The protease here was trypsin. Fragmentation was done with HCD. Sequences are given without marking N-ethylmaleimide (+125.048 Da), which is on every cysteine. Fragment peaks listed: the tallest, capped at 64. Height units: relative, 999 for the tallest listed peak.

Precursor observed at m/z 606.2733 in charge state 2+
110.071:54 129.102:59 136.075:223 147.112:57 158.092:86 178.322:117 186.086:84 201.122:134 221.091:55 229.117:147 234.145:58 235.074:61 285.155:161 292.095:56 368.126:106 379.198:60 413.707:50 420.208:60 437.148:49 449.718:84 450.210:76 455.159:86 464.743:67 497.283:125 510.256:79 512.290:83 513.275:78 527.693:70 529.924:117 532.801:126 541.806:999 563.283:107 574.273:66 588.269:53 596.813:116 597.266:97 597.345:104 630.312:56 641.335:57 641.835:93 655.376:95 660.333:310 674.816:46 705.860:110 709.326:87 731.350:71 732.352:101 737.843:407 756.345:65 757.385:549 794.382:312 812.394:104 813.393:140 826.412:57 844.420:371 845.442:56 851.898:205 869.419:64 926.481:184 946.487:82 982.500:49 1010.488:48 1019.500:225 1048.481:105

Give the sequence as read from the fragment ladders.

The precursor, m/z 606.2733 with charge state 2+, has neutral mass 1210.532 Da.

In the y series, reading runs from the C-terminus and begins at water plus a proton (19.018):
y1 147.112: +128.094 = K
y ion 563.283: +416.171 = an open gap
y ion 660.333: +97.050 = P
y ion 757.385: +97.052 = P
y ion 844.420: +87.035 = S
y ion 1048.481: +204.061 = a gap that fits G + M(+15.99) (order open)
Delta mass, final y ion to intact peptide (MH+): 163.06 = Y

The b ions, taken from the N-terminus, build up from a proton (1.007):
b2 221.091: +220.084 = a gap that fits G + Y (order open)
b3 368.126: +147.035 = M(+15.99)
b4 455.159: +87.033 = S

Across the two ladders, b 221.091 to the complement of y 1048.481: 57.03 = G

Together the steps give YGM[+15.9949]SPP<gap 416.171>K, with each open stretch written as its mass.

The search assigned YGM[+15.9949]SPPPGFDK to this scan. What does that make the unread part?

Gap 416.171 -> PGFD (416.170)
Whole peptide: calculated 1210.533 Da, measured 1210.532.

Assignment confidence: 0.99
Ions assigned:
757.385 y(7)
844.420 y(8)
660.333 y(6)
136.075 immonium Y
563.283 y(5)
368.126 b(3)
1048.481 y(10)
597.266 prec-H2O++
455.159 b(4)
574.273 prec-CH4SO++
379.198 y(7)++
129.102 y(1)-H2O
147.112 y(1)
826.412 y(8)-H2O
292.095 internal-GM[+15.9949]S
221.091 b(2)
413.707 y(8)-H2O++
437.148 b(4)-H2O